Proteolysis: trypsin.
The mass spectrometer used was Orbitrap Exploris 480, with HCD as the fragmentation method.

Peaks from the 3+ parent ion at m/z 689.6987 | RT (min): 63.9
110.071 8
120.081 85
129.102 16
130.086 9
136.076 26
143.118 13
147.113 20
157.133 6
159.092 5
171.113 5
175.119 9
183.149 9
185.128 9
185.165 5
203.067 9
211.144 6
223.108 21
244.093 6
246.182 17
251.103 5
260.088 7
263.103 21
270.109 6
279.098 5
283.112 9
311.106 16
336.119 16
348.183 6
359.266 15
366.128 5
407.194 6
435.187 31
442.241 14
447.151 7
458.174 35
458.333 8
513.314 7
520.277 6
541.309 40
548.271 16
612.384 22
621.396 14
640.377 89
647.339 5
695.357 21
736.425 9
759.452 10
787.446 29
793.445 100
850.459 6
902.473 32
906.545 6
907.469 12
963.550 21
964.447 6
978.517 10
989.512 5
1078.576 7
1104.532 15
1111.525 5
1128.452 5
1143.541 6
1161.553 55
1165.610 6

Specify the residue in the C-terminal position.
Lysine, written K.

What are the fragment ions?
y1 147.113
y2 246.182
y3 359.266
y4 458.333
y5 621.396
y6 736.425
y7 793.445
y9 963.550
y10 1078.576
y11 1165.610
b4 442.241
b5 541.309
b6 640.377
b7 787.446
b8 902.473
b9 989.512
b10 1104.532
b11 1161.553
y1-H2O 129.102
y1-NH3 130.086
b2-NH3++ 120.081
b11-H2O 1143.541
a5 513.314
a6 612.384
a7 759.452
int. GI-CO 143.118
int. GI 171.113
int. DS 203.067
int. DY-CO 251.103
int. SDG 260.088
int. FD 263.103
int. DY 279.098
int. GDY 336.119
int. GDYV 435.187
immonium Y 136.076

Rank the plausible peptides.
VRGEVVFDSDGIGDYVIVK
Confidence: 99%

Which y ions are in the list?
y1, y2, y3, y4, y5, y6, y7, y9, y10 and y11.

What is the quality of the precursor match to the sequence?
The calculated value is m/z 689.6967, and the resulting error is +2.8 ppm.

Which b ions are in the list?
b4, b5, b6, b7, b8, b9, b10 and b11.